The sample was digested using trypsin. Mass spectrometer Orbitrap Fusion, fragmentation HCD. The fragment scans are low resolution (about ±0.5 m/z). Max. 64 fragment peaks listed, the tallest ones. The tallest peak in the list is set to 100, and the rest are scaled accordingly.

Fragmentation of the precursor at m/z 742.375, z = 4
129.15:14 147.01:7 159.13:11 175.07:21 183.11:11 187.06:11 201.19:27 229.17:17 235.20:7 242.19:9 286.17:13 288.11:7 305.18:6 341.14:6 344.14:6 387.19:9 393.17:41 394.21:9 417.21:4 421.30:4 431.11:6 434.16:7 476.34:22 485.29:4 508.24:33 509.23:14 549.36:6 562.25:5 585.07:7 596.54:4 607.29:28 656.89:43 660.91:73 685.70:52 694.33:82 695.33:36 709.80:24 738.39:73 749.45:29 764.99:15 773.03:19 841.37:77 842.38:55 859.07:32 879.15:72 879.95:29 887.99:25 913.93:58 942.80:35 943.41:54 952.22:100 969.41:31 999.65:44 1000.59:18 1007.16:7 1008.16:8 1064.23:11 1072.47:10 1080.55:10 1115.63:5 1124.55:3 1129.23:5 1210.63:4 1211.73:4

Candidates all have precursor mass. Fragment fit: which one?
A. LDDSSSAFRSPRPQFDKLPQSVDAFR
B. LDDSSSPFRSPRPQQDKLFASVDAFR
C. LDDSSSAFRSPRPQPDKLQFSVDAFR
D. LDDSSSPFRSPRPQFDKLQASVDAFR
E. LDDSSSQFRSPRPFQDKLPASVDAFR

C
b and y ions that find a matching peak: 14 for A, 14 for B, 22 for C, 14 for D and 14 for E.

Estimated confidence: 99%
Matched peaks:
175.07: y1
201.19: a2
229.17: b2
305.18: y2-17
344.14: b3
393.17: y3
394.21: y3 M+1
421.30: y7^2+
431.11: b4
485.29: y8^2+
508.24: y4
509.23: y4 M+1
607.29: y5
694.33: y6
695.33: y6 M+1
773.03: b14^2+
841.37: y7
859.07: b23^3+
879.15: b16^2+
943.41: b17^2+
969.41: y8
999.65: b18^2+
1072.47: y18^2+
1210.63: y10